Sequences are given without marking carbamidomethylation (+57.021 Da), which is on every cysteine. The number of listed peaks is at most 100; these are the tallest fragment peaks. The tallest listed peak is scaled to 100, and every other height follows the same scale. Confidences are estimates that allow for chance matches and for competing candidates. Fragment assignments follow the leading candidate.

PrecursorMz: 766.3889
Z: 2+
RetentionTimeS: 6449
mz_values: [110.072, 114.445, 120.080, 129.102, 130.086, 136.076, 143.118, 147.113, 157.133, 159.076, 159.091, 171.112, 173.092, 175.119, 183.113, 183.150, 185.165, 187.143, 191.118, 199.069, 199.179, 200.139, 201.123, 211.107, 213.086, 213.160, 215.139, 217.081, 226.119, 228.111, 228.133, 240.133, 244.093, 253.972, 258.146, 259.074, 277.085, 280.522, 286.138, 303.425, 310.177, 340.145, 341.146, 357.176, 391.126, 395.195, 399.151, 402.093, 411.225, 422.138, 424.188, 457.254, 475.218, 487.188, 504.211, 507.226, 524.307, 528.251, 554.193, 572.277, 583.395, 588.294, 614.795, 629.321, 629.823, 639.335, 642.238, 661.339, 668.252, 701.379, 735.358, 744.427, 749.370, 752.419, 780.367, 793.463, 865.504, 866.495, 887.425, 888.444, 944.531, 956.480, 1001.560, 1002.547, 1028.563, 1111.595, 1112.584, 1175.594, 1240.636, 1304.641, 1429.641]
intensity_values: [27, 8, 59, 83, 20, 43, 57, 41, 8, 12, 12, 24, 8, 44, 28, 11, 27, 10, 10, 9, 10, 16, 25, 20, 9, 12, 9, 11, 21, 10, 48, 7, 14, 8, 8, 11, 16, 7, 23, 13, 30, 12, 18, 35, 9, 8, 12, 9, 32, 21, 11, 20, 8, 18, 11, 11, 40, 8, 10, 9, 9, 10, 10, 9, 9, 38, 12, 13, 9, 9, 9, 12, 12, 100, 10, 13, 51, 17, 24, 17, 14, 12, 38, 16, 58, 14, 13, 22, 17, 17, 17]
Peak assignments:
- 147.11: y1
- 310.18: y2
- 411.23: y3
- 524.31: y4
- 639.34: y5
- 752.42: y6
- 865.50: y7
- 1028.56: y8
- 1175.59: y9
- 1304.64: y10
- 228.13: b2
- 357.18: b3
- 504.21: b4
- 780.37: b6
- 129.10: y1-H2O
- 130.09: y1-NH3
- 1111.60: y9-CH4SO
- 211.11: b2-NH3
- 340.15: b3-NH3
- 487.19: b4-NH3
- 200.14: a2
- 391.13: internal NEM[Oxidation]
- 424.19: internal M[Oxidation]YI
- 554.19: internal NEM[Oxidation]Y
- 136.08: Y immonium
Putative peptide: LNEM[Oxidation]YILDLTYK
Assignment confidence: firm
Next best: -
PTMs: oxidation on M4
Molecular formula: C70H110N14O22S
Calculated monoisotopic mass: 1530.7640 Da
Explained intensity: 44%
Bonds covered: 10 of 11
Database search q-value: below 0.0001
Measured neutral mass: 1530.763 Da

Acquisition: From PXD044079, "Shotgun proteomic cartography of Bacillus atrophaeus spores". The sample was prepared from Bacillus atrophaeus ATCC 9372. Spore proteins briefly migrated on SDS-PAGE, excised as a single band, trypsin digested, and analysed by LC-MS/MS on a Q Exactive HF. Protein digestion was performed with trypsin. The instrument was Q Exactive HF.